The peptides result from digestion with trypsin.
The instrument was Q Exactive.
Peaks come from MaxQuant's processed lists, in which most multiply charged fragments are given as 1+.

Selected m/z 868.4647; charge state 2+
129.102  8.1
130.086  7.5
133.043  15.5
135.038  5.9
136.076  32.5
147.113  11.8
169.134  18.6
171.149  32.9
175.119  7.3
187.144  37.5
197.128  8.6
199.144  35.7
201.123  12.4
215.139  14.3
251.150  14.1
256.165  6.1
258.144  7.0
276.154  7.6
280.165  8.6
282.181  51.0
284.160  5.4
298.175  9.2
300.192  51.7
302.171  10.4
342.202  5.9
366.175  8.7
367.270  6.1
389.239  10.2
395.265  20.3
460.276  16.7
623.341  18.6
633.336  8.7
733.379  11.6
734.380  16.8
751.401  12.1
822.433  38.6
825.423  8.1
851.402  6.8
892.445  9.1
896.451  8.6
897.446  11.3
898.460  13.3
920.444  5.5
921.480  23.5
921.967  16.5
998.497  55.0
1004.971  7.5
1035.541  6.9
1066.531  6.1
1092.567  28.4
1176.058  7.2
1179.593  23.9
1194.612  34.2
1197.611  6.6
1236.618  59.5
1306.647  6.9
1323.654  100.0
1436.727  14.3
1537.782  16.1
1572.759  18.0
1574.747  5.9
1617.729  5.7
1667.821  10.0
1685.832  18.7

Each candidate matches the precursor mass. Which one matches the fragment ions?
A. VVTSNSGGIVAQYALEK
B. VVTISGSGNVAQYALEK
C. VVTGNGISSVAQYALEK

VVTISGSGNVAQYALEK, option B. Matched ions (b and y): 11 for A, 16 for B and 12 for C.

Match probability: 99%
Peak labels: y1-H2O at 129.102, y1-NH3 at 130.086, Imm-Y at 136.076, y1 at 147.113, a2 at 171.149, int. TI-CO at 187.144, int. TI-H2O at 197.128, b2 at 199.144, int. VT at 201.123, int. TI at 215.139, y2-H2O at 258.144, y2 at 276.154, b3-H2O at 282.181, int. TIS-H2O at 284.160, b3 at 300.192, int. TIS at 302.171, y3 at 389.239, b4-H2O at 395.265, y4 at 460.276, y5 at 623.341, y6-H2O at 733.379, y6-NH3 at 734.380, y6 at 751.401, y7 at 822.433, y9 at 1035.541, y10 at 1092.567, y11 at 1179.593, y12 at 1236.618, y13 at 1323.654, y14 at 1436.727, y15 at 1537.782